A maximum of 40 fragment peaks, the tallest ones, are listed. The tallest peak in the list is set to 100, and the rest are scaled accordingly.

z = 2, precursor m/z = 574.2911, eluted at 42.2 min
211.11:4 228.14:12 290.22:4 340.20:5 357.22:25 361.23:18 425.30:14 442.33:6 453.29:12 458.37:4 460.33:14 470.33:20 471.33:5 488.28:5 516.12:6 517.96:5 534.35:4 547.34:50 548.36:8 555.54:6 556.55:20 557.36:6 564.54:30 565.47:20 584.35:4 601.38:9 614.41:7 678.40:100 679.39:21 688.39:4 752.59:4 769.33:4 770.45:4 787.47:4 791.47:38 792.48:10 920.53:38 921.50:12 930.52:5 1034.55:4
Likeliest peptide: LNEIMSVADR
Confidence: 99%
Molecular formula: C47H82N14O17S
Calculated mass: 1146.5703 Da
Precursor error: -2.3 ppm
Explained intensity: 75%
Cleavages seen: 8 of 9
Protein's organism: Butyrivibrio fibrisolvens
Order taken from the database: D9-R10
Ions assigned:
| m/z | ion |
|---|---|
| 678.40 | y6 |
| 547.34 | y5 |
| 791.47 | y7 |
| 920.53 | y8 |
| 357.22 | b3 |
| 679.39 | y6 13C |
| 470.33 | b4 |
| 361.23 | y3 |
| 460.33 | y4 |
| 228.14 | b2 |
| 453.29 | b4-17 |
| 921.50 | y8 13C |
| 792.48 | y7 13C |
| 601.38 | b5 |
| 548.36 | y5 13C |
| 517.96 | y9(2+) |
| 340.20 | b3-17 |
| 471.33 | b4 13C |
| 787.47 | b7 |
| 688.39 | b6 |
| 290.22 | y2 |
| 584.35 | b5-17 |
| 769.33 | b7-18 |
| 211.11 | b2-17 |
| 1034.55 | y9 |

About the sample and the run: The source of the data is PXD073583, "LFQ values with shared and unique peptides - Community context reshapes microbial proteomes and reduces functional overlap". Experimental condition: medium: YCFA medium. The peptides result from digestion with trypsin. Precursor fragmentation: CID. Fragment masses are of low resolution, good to about 0.5 m/z.